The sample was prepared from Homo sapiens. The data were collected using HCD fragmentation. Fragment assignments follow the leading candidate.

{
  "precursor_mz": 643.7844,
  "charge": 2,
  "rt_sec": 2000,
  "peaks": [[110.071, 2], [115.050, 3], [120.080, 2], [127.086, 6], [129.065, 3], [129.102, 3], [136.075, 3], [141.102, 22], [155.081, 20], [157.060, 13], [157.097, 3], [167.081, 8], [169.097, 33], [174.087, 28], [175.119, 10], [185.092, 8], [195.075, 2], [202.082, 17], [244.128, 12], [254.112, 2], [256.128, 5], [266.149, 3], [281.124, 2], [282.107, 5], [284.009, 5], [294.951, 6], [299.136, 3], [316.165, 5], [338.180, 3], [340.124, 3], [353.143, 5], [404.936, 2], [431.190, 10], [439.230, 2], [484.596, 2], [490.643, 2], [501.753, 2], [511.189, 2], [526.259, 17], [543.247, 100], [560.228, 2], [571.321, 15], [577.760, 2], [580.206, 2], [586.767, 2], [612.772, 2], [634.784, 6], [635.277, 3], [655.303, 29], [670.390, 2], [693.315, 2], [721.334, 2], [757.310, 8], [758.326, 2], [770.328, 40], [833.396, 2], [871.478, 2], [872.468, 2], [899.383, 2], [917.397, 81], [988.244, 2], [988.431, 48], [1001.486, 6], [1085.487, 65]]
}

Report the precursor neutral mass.
It comes to 1285.554 Da, via (m/z − 1.00728) × 2.

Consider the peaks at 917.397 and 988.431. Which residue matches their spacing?
That is a gap of 71.034, so it matches alanine (A) (residue mass 71.037).

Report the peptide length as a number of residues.
11 residues.

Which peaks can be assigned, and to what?
120.08 -> imm(F); 136.08 -> imm(Y); 141.10 -> int(PA-CO); 157.10 -> int(SP-CO); 167.08 -> int(SP-H2O); 169.10 -> int(PA); 174.09 -> a2; 175.12 -> y1; 185.09 -> int(SP); 202.08 -> b2; 256.13 -> int(SPA); 281.12 -> b3-H2O; 282.11 -> b3-NH3; 299.14 -> b3; 316.17 -> int(PAF); 338.18 -> y2; 353.14 -> b4-NH3; 431.19 -> int(PAFD); 439.23 -> y3; 526.26 -> y4; 543.25 -> y9 2+; 577.76 -> y10-H2O 2+; 586.77 -> y10 2+; 634.78 -> p-H2O 2+; 635.28 -> p-NH3 2+; 655.30 -> y5; 770.33 -> y6; 899.38 -> y7-H2O; 917.40 -> y7; 988.43 -> y8; 1085.49 -> y9

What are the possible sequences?
NSPAFDQ[Deamidated]STYR (99%)

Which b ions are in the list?
b2 and b3.

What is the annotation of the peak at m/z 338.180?
The ion at m/z 338.180 is y2, corresponding to the last 2 residues (YR), charge 1+.

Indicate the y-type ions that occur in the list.
y1, y2, y3, y4, y5, y6, y7, y8, y9 and y10.

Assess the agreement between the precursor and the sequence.
Against the calculated m/z of 643.7860, the error is -2.5 ppm.